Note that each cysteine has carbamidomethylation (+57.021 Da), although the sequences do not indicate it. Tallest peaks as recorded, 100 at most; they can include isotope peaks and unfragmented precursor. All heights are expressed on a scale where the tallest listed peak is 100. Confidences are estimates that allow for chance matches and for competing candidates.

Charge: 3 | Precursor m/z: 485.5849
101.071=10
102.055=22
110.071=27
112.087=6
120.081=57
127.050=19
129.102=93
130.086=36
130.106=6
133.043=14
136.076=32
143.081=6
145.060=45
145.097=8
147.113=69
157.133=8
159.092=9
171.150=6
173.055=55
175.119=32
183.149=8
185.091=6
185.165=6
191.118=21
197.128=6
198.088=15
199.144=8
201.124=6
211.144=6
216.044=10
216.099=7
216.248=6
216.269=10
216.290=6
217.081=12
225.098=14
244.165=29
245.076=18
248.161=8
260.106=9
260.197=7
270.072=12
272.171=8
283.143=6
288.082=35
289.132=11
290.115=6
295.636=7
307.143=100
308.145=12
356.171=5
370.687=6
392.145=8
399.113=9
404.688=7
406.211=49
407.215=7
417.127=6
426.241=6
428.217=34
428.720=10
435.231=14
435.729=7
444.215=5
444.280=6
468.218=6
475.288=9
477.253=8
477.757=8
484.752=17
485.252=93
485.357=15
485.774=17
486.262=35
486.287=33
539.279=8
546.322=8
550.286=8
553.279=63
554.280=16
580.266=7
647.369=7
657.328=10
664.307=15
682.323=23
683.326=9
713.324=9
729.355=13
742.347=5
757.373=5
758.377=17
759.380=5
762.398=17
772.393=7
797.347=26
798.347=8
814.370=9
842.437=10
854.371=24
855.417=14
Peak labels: 147.113 -> y1; 475.288 -> y5; 546.322 -> y6; 647.369 -> y7; 762.398 -> y8; 550.286 -> y11++; 356.171 -> b3; 580.266 -> b5; 404.688 -> b7++; 129.102 -> y1-H2O; 130.086 -> y1-NH3; 191.118 -> a2; 110.071 -> immonium H; 120.081 -> immonium F; 130.106 -> y1-H2O iso1
Proposed sequence: AFHSHIDTAAASVK (very high, 99%)
Elemental formula: C64H99N19O20 | Monoisotopic mass: 1453.7314 Da | Mass error: +1.0 ppm | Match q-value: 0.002 | Observed mass: 1453.733 Da

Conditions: The protease used was trypsin. Spectra were recorded on Q Exactive HF-X using HCD fragmentation.